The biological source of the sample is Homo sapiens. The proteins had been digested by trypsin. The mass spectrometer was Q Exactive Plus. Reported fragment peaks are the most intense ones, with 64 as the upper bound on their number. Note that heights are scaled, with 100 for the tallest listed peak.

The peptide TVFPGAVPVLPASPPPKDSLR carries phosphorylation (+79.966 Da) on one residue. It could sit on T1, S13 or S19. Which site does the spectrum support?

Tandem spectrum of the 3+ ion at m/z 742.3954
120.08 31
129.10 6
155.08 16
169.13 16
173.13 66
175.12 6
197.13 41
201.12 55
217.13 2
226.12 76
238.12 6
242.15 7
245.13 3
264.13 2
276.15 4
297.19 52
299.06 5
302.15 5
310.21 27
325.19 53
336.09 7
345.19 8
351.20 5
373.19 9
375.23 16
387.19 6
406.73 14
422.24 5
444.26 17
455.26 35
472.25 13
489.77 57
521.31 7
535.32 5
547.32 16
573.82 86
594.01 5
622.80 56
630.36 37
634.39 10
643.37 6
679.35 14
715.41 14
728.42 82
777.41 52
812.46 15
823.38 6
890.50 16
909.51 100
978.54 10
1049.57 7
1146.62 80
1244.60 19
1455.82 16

It is S13, and not S19, that fits y3+ at 375.23, y8++ at 455.26 and y8+ at 909.51. The observation of b2+ at 201.12, y11++ at 622.80 and y14++ at 777.41 is consistent with S13 and inconsistent with T1. The site is S13, that is, TVFPGAVPVLPAS(+79.97)PPPKDSLR.

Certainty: 99%
Ions assigned: 175.12 (y1+), 375.23 (y3+), 715.41 (y6+), 812.46 (y7+), 406.73 (y7++), 909.51 (y8+), 455.26 (y8++), 1244.60 (y11+), 622.80 (y11++), 679.35 (y12++), 777.41 (y14++), 201.12 (b2+), 472.25 (y4-H2O+), 978.54 (y9-H3PO4+), 489.77 (y9-H3PO4++), 1049.57 (y10-H3PO4+), 1146.62 (y11-H3PO4+), 573.82 (y11-H3PO4++), 630.36 (y12-H3PO4++), 1455.82 (y14-H3PO4+), 728.42 (y14-H3PO4++), 890.50 (y18-H3PO4++), 173.13 (a2+), 155.08 (internal-PG), 169.13 (internal-VP-CO), 197.13 (internal-VP), 217.13 (internal-FP-CO), 226.12 (internal-PGA), 245.13 (internal-FP), 302.15 (internal-FPG), 310.21 (internal-PVL), 325.19 (internal-PGAV), 336.09 (internal-PAS(+79.97)), 373.19 (internal-FPGA), 422.24 (internal-PGAVP), 521.31 (internal-PGAVPV), 120.08 (immonium F)